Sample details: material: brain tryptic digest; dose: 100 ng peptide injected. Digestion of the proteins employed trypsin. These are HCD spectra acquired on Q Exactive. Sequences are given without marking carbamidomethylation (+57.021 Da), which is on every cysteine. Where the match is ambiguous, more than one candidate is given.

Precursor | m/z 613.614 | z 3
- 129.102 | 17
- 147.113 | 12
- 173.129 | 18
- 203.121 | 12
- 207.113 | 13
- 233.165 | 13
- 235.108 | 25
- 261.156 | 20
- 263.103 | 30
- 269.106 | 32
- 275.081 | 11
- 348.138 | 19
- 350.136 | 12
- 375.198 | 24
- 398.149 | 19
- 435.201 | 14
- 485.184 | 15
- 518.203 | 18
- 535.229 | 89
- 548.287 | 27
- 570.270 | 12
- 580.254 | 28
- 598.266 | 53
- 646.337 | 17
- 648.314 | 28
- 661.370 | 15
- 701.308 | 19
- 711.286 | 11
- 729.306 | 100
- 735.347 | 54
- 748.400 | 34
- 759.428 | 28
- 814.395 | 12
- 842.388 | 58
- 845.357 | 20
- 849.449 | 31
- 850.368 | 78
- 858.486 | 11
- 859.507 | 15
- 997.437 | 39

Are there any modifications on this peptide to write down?
No modifications to list.

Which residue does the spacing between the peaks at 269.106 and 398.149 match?
Between the peaks lies a gap of 129.043, matching glutamate (E), for which the residue mass is 129.043.

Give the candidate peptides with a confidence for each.
MHESLMLFDSICNNK
How sure: 99%
Other possibilities: none in contention

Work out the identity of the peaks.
{"129.102": "y1-H2O", "147.113": "y1", "235.108": "internal-FD-CO", "261.156": "y2", "263.103": "internal-FD", "269.106": "b2", "275.081": "internal-CN", "350.136": "internal-FDS", "375.198": "y3", "398.149": "b3", "485.184": "b4", "518.203": "y4-NH3", "535.229": "y4", "570.270": "a5", "580.254": "b5-H2O", "598.266": "b5", "648.314": "y5", "701.308": "a6", "729.306": "b6", "735.347": "y6", "814.395": "a7", "842.388": "b7", "850.368": "y7", "997.437": "y8"}

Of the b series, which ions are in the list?
b2, b3, b4, b5, b6 and b7.

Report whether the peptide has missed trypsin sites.
None were missed.